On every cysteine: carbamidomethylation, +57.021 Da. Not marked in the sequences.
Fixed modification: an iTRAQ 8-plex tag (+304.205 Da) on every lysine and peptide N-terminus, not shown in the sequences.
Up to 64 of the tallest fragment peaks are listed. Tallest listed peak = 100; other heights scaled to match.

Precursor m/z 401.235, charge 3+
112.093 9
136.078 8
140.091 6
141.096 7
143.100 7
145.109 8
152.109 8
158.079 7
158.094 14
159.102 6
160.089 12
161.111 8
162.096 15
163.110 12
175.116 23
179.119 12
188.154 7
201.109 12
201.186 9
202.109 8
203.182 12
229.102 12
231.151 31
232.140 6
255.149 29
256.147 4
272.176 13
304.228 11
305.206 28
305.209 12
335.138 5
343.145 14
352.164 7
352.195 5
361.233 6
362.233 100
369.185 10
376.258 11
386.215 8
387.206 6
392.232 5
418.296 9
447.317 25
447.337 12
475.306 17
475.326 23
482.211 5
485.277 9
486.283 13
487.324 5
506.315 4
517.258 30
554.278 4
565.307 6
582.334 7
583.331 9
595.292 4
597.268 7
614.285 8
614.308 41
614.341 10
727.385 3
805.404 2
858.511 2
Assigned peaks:
- 175.12: y1
- 272.18: y2
- 386.22: y3
- 517.26: y4
- 614.31: y5
- 727.39: y6
- 362.23: b1
- 475.33: b2
- 158.09: y1-NH3
- 255.15: y2-NH3
- 369.19: y3-NH3
- 447.32: a2
- 229.10: internal PM
- 343.15: internal PMN
Proposed peptide: GILPMNPR [confident]
Calculated mass: 1200.6956 Da
Intensity explained: 44%
Backbone bonds with an ion: 7 of 7
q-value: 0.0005
From protein: NOT2/NOT3/NOT5 C-terminal domain-containing protein (CNOT2, A0ABI7WYV9)
Residues: 140-147
Organism: Felis catus
Order not fixed by the main ion series: none

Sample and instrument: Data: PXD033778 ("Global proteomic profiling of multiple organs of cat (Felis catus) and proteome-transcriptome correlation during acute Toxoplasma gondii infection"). Sample origin: Felis catus. Sample details: time: 7 days post-infection. Proteolysis: trypsin. The mass spectrometer used for acquisition was TripleTOF 5600.